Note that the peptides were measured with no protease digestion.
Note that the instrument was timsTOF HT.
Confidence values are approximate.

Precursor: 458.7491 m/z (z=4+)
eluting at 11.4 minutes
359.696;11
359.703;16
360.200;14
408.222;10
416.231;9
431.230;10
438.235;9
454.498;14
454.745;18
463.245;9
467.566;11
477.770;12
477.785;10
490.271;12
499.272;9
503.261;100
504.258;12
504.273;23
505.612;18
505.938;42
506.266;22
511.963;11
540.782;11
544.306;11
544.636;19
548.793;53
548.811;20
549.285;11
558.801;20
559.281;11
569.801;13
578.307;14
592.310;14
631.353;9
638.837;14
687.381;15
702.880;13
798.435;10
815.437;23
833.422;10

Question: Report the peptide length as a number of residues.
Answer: Number of residues: 16.

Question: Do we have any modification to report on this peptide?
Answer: No, there is none to report.

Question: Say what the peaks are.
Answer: 416.231 y3+ +LFH; 503.261 y4+ +S; 631.353 y5+ +K; 359.696 y6++ +S; 833.422 y7+ +D; 638.837 y11++; 702.880 y12++ +K; 544.636 y14+++ +VQ; 548.793 b10-H2O++; 549.285 b10-NH3++; 592.310 b11-H2O++; 454.498 prec-NH3++++; 454.745 prec-NH3++++ isotope

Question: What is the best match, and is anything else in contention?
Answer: EAVQKSRTVDSKSLFH, probability 99%